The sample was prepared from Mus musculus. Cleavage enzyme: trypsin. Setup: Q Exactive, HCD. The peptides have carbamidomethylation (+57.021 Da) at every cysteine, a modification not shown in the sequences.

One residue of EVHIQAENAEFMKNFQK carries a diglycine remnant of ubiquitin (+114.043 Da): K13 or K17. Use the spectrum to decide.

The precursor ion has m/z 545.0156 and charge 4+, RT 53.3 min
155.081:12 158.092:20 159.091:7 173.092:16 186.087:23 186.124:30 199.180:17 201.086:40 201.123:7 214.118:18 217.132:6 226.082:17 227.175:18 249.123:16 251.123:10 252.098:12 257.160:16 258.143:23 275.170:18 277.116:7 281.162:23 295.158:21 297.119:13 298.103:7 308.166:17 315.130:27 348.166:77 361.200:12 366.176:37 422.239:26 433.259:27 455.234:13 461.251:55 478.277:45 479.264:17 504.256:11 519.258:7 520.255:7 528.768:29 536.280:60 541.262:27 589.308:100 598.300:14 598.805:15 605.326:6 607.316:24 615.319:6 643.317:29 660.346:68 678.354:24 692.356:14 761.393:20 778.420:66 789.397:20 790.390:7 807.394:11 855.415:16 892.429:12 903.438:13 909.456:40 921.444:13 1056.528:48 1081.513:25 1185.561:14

The site that agrees with y2 at 275.170 and y3 at 422.239 is K13 and not K17. Site assignment: K13 (EVHIQAENAEFMK[+114.0429]NFQK).

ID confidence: confident
Assignments:
ion	m/z
b5-H2O	589.308
b3-H2O	348.166
b6-H2O	660.346
y5	778.420
y4	536.280
b4-H2O	461.251
y7	1056.528
VHIQ internal	478.277
AE internal	201.086
y6	909.456
b3	366.176
y7++	528.768
AEN internal	315.130
y3	422.239
b5	607.316
b6	678.354
y2-NH3	258.143
NA internal	186.087
b5-H2O++	295.158
b7-H2O	789.397
y5-NH3	761.393
NA-CO internal	158.092
y2	275.170
b4	479.264
AE-CO internal	173.092
y2-H2O	257.160
EF-CO internal	249.123
y8	1185.561
AEN-H2O internal	297.119
b8	921.444
b8-H2O	903.438
y6++	455.234
y6-NH3	892.429
K[+114.0429]NF internal	504.256
b7	807.394
y7-NH3++	520.255
EF internal	277.116
a2	201.123
y4-NH3	519.258